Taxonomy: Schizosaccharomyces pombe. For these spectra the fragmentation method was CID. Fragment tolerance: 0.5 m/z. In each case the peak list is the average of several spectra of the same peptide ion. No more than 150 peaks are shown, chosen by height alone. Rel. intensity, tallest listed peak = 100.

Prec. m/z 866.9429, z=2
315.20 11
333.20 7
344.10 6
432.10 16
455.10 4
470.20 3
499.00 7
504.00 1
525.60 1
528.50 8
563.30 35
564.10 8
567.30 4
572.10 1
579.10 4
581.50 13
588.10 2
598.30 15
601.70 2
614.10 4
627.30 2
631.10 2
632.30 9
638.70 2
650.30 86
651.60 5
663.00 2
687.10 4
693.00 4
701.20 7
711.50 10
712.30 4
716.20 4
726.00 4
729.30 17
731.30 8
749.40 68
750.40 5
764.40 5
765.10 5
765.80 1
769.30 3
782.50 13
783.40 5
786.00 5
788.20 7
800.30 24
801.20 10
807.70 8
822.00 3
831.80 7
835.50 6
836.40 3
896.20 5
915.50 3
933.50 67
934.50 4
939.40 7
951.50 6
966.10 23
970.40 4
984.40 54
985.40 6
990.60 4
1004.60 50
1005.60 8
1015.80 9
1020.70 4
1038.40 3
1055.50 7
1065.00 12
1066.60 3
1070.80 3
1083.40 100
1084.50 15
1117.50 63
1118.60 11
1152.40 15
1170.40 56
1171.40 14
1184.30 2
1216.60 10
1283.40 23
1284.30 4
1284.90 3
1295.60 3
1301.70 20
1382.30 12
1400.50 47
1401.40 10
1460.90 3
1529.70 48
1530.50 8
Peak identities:
y3-18 315.20
y3 333.20
y4 432.10
b5-18 499.00
y5 563.30
b6-18 598.30
y6-18 632.30
y6 650.30
a7 701.20
b7-18 711.50
b7 729.30
y7 749.40
y7 M+1 750.40
b8-18 782.50
b8 800.30
b8 M+1 801.20
y9-18 915.50
y9 933.50
y9 M+1 934.50
b10 984.40
b10 M+1 985.40
y10 1004.60
y10 M+1 1005.60
a11 1055.50
b11-17 1066.60
b11 1083.40
b11 M+1 1084.50
y11 1117.50
y11 M+1 1118.60
b12-18 1152.40
b12 1170.40
b12 M+1 1171.40
y12 1216.60
b13-18 1283.40
b13-18 M+1 1284.30
b13 1301.70
b14 1400.50
b14 M+1 1401.40
y14 1460.90
b15 1529.70
b15 M+1 1530.50
Best hit: GSQDEVIAALVSMVEGK, confident, 99%
Mods: none
Formula: C73H125N19O27S
Backbone bonds with an ion: 11 of 16
Protein match: Putative glycine--tRNA ligase (grs1, Q10179)
Position in protein: 618-634
Taxon: Schizosaccharomyces pombe
Order not fixed by the main ion series: G1-Q3, D4-E5, A9-L10, G16-K17